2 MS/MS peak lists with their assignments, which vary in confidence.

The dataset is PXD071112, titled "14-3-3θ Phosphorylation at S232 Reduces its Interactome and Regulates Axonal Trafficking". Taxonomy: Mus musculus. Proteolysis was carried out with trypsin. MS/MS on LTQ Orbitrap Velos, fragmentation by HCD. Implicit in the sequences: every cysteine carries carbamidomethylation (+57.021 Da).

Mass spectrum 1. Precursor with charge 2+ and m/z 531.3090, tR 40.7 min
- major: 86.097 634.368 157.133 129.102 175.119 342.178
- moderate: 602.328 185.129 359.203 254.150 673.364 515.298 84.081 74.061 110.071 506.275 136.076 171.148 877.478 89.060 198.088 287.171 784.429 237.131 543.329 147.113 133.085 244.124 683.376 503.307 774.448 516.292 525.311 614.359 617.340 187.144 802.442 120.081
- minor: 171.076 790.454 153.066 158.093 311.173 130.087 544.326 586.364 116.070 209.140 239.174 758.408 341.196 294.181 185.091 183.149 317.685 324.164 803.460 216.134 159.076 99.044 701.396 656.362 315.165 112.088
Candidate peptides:
- LASGVPSRFK - very strong, 99%
Intensity explained: 47% | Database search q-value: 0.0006 | Specificity: one end was not made by the enzyme
Peak assignments: 84.081 -> K-NH3 immonium, 86.097 -> L/I immonium, 112.088 -> R-NH3 immonium, 120.081 -> F immonium, 129.102 -> y1-H2O, 130.087 -> y1-NH3, 147.113 -> y1, 157.133 -> a2, 185.129 -> b2, 254.150 -> b3-H2O, 294.181 -> y2, 311.173 -> b4-H2O, 315.165 -> internal ASGV, 317.685 -> y5 2+, 525.311 -> b6, 617.340 -> y5-NH3, 634.368 -> y5, 790.454 -> y7, 877.478 -> y8

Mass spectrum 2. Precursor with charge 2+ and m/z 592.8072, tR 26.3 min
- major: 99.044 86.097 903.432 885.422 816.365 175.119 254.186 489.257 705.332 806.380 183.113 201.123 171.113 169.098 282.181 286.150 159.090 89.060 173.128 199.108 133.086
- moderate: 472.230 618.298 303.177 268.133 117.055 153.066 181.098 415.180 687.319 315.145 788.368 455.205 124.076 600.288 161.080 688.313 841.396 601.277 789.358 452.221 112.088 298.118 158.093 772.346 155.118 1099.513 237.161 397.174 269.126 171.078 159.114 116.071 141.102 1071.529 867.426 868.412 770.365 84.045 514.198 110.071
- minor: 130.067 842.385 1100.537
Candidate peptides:
- LS[-18.0106]VPTSEWQR - weak, 45%
- LSVPT[-18.0106]SEWQR - very weak, 10%
Peak assignments (first sequence): 84.045 -> E-H2O immonium, 86.097 -> L/I immonium, 112.088 -> R-NH3 immonium, 141.102 -> internal S[-18.0106]V-CO, 155.118 -> a2, 158.093 -> y1-NH3, 159.090 -> W immonium, 169.098 -> internal S[-18.0106]V, 171.113 -> internal PT-CO, 175.119 -> y1, 181.098 -> internal PT-H2O, 183.113 -> b2, 199.108 -> internal PT, 254.186 -> a3, 282.181 -> b3, 286.150 -> y2-NH3, 303.177 -> y2, 315.145 -> internal WQ, 415.180 -> internal PTSE, 452.221 -> y7 2+, 472.230 -> y3-NH3, 489.257 -> y3, 600.288 -> y4-H2O, 601.277 -> y4-NH3, 618.298 -> y4, 687.319 -> y5-H2O, 705.332 -> y5, 788.368 -> y6-H2O, 789.358 -> y6-NH3, 806.380 -> y6, 885.422 -> y7-H2O, 903.432 -> y7, 1071.529 -> y9